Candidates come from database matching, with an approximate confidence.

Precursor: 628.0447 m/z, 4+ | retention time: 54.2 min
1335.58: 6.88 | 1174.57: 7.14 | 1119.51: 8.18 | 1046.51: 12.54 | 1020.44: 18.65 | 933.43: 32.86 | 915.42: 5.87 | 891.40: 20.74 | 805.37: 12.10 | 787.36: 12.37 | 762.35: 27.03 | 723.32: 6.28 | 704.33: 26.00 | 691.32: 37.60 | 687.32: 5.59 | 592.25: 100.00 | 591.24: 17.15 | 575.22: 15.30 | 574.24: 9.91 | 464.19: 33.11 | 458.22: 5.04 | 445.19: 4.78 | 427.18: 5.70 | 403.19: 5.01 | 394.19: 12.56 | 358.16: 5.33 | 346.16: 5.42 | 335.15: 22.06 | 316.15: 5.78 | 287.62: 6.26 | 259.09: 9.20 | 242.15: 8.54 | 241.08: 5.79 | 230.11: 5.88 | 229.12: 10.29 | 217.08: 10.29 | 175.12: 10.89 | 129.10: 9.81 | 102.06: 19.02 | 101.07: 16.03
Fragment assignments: 101.07 is imm. Q, 102.06 is imm. E, 175.12 is y1, 217.08 is int(ES), 229.12 is int(DL), 230.11 is int(TQ), 241.08 is int(EE-H2O), 242.15 is int(QL), 259.09 is int(EE), 287.62 is y4-H2O++, 316.15 is int(SDL), 335.15 is y2, 346.16 is y5++, 358.16 is int(EVE), 394.19 is b7-H2O++, 403.19 is b7++, 445.19 is int(ESDL), 458.22 is b8-H2O++, 464.19 is y3, 574.24 is y4-H2O, 575.22 is y4-NH3, 591.24 is b5, 592.25 is y4, 691.32 is y5, 704.33 is b6, 723.32 is y12-H2O++, 762.35 is y6, 787.36 is b7-H2O, 805.37 is b7, 891.40 is y7, 915.42 is b8-H2O, 933.43 is b8, 1020.44 is y8, 1046.51 is b9, 1119.51 is y9, 1174.57 is b10, 1335.58 is y11
Plausible peptides:
1. KMESDLTQLQSEVEEAVQEC[Carbamidomethyl]R (firm, 99%)
Formula: C101H169N29O41S2
Error: +1.0 ppm
Backbone bonds with an ion: 15 of 20
Protein: Myosin-6 (MYH6, P13533)
Protein positions: 1731-1751
Species: Homo sapiens
Observed mass: 2508.150 Da

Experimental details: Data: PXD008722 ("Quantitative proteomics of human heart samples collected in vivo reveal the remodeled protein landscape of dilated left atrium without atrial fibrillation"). The sample under study is from Homo sapiens. The enzyme used for digestion was trypsin. Instrument = Q Exactive; fragmentation = HCD.